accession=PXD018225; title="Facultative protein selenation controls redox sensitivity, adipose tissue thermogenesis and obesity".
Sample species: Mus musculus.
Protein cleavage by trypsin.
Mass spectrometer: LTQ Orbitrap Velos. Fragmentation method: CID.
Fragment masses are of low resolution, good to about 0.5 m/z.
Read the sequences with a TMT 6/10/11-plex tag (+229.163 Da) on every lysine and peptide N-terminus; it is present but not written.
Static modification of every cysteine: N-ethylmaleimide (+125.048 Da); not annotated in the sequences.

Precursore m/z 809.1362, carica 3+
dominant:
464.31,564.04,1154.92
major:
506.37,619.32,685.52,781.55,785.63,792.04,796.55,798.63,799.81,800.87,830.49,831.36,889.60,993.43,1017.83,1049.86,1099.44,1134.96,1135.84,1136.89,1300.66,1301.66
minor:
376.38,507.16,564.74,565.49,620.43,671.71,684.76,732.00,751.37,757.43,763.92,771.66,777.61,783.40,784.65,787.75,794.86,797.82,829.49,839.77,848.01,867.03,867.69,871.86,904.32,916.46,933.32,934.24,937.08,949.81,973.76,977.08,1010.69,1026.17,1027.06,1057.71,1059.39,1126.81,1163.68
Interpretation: VLPKDDIECPLGWK
Estimated probability: 0.98
Modified residues: only the fixed ones
Molecular formula: C104[13C]12H184N21[15N]3O29S
Calculated mass: 2424.3695 Da
Error: +7.1 ppm
Cleavages seen: 6 of 13
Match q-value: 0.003
Species: Mus musculus
Order not shown by the fragments: V1-D5, I7-E8, P10-L11, G12-W13
Fragment ions: 564.04 -> b6++, 506.37 -> b5++, 619.32 -> y3, 376.38 -> y1, 829.49 -> y5, 1057.71 -> y6, 904.32 -> b11++, 1126.81 -> b6